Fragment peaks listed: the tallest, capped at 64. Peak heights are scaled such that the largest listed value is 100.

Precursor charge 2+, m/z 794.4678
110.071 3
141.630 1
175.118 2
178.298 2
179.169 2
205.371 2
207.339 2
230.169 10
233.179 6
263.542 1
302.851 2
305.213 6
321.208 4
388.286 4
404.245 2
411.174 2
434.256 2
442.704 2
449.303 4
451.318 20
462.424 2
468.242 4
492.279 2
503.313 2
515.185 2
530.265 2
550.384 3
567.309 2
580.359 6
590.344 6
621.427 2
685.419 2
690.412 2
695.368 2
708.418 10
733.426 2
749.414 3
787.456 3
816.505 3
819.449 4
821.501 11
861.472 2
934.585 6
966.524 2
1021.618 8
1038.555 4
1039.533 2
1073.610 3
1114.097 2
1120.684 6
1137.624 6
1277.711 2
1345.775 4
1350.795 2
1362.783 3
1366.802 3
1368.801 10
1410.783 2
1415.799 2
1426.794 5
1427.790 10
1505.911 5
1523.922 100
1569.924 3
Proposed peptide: [TMTpro]-M[Dioxidation]VSLLQEK[TMTpro] (confidence 90%)
Mods: a TMTpro tag on the N-terminus, dioxidation on M1 and a TMTpro tag on K8
Molecular formula: C57[13C]14H124N12[15N]4O21S
Intensity explained: 25%
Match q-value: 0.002
Measured neutral mass: 1586.921 Da
Stretches of unproven order: none
Fragment annotation:
110.071 3 none
141.630 1 none
175.118 2 none
178.298 2 none
179.169 2 none
205.371 2 none
207.339 2 none
230.169 10 none
233.179 6 none
263.542 1 none
302.851 2 none
305.213 6 whole tag
321.208 4 none
388.286 4 none
404.245 2 none
411.174 2 none
434.256 2 none
442.704 2 none
449.303 4 none
451.318 20 y(1)
462.424 2 none
468.242 4 b(1)
492.279 2 none
503.313 2 none
515.185 2 none
530.265 2 none
550.384 3 none
567.309 2 b(2)
580.359 6 y(2)
590.344 6 none
621.427 2 none
685.419 2 none
690.412 2 y(3)-H2O
695.368 2 none
708.418 10 y(3)
733.426 2 none
749.414 3 b(4)-H2O
787.456 3 none
816.505 3 none
819.449 4 none
821.501 11 y(4)
861.472 2 none
934.585 6 y(5)
966.524 2 none
1021.618 8 y(6)
1038.555 4 none
1039.533 2 none
1073.610 3 none
1114.097 2 none
1120.684 6 y(7)
1137.624 6 none
1277.711 2 none
1345.775 4 none
1350.795 2 none
1362.783 3 none
1366.802 3 none
1368.801 10 none
1410.783 2 none
1415.799 2 none
1426.794 5 none
1427.790 10 none
1505.911 5 none
1523.922 100 none
1569.924 3 none

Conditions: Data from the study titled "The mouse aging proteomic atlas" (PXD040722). Organism: Mus musculus. The sample: strain: C57BL/6J; genotype: wild type; mixed in run: ages 6, 15, 24 and 30 months. Peptides were produced with trypsin as the protease. Spectra were acquired on Orbitrap Fusion Lumos.